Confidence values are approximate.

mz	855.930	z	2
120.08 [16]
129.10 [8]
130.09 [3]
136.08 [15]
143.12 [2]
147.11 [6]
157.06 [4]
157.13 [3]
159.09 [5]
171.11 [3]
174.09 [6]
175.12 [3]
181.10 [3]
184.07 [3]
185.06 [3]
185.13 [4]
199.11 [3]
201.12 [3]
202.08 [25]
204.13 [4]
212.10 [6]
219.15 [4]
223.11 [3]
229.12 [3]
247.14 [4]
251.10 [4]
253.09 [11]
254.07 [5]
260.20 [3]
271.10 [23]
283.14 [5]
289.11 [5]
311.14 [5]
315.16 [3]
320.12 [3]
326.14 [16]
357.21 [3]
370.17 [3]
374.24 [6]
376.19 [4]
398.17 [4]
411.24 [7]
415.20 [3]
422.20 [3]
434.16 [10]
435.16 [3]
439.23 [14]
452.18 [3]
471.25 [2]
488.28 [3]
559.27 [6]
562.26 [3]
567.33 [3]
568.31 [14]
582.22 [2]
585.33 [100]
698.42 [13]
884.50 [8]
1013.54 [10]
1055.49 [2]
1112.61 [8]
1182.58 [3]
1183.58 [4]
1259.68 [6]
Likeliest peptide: NSSYFVEWIPNNLK, probability 99%
Formula: C80H115N19O23
Monoisotopic mass: 1709.8413 Da
Bonds covered: 12 of 13
Observed mass: 1709.845 Da
Residues the ladder does not order: N1-S2
What each peak is: 120.08 -> immonium F, 129.10 -> y1-H2O, 130.09 -> y1-NH3, 136.08 -> immonium Y, 147.11 -> y1, 159.09 -> immonium W, 174.09 -> a2, 184.07 -> b2-H2O, 185.06 -> b2-NH3, 201.12 -> int. VE-CO, 202.08 -> b2, 212.10 -> int. PN, 219.15 -> int. FV-CO, 223.11 -> int. SY-CO, 229.12 -> int. VE, 247.14 -> int. FV, 251.10 -> int. SY, 260.20 -> y2, 271.10 -> b3-H2O, 283.14 -> int. YF-CO, 289.11 -> b3, 311.14 -> int. YF, 326.14 -> int. PNN, 357.21 -> y3-NH3, 374.24 -> y3, 376.19 -> int. FVE, 398.17 -> int. SYF, 415.20 -> int. VEW, 434.16 -> b4-H2O, 439.23 -> int. IPNN, 452.18 -> b4, 471.25 -> y4-NH3, 488.28 -> y4, 562.26 -> int. FVEW, 568.31 -> y5-NH3, 582.22 -> b5-NH3, 585.33 -> y5, 698.42 -> y6, 884.50 -> y7, 1013.54 -> y8, 1112.61 -> y9, 1259.68 -> y10

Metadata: Derived from Phaeodactylum tricornutum. Sample details: material: cells. The digesting enzyme was trypsin. The peptides were measured on Q Exactive Plus.